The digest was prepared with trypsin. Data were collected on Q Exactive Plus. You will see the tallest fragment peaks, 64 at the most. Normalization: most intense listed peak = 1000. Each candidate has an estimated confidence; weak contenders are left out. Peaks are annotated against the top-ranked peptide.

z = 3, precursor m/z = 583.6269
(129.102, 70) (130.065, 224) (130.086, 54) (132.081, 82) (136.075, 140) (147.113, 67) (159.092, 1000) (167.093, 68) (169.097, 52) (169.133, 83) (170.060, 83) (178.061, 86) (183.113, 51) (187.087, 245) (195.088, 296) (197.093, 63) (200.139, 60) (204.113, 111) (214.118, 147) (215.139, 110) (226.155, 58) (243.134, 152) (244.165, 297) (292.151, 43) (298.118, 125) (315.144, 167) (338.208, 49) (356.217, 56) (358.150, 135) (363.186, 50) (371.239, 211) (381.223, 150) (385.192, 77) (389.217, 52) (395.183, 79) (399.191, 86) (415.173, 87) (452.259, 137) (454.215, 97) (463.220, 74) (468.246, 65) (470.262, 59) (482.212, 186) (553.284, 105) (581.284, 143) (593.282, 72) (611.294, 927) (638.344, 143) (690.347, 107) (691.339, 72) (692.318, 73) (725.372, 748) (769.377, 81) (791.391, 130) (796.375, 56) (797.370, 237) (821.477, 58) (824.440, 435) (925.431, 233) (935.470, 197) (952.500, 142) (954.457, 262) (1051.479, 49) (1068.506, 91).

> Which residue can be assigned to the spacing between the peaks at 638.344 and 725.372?
A residue mass of 87.032, that of serine (S), matches the observed gap of 87.028.

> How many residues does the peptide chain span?
Number of residues: 15.

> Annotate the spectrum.
y1 +K at 147.11, y2 +P at 244.17, y3 +H at 381.22, y4 +A at 452.26, y5 +W at 638.34, y6 +S at 725.37, y6 2+ at 363.19, y7 +V at 824.44, y8 +Q at 952.50, b2 +GH at 195.09, b3 +Y at 358.15, b4 +G at 415.17, b6 +PV at 611.29, b7 +W at 797.37, b7 2+ at 399.19, b8 +Q at 925.43, b8 2+ at 463.22, y1-H2O at 129.10, y1-NH3 at 130.09, y2-H2O at 226.16, y8-NH3 at 935.47, y13-NH3 2+ at 769.38, b6-H2O at 593.28, b8-H2O 2+ at 454.22, a2 at 167.09, int(WQ) at 315.14, int(WAH) at 395.18, int(SWAH) at 482.21, imm(Y) at 136.08, imm(W) at 159.09

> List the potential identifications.
* GHYGPVWQVSWAHPK: very strong

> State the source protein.
Protein SEC13 homolog (NEZAVI_LOCUS11770, A0A9P0MUM3), residues 55 to 69.

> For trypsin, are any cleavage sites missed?
No site was missed.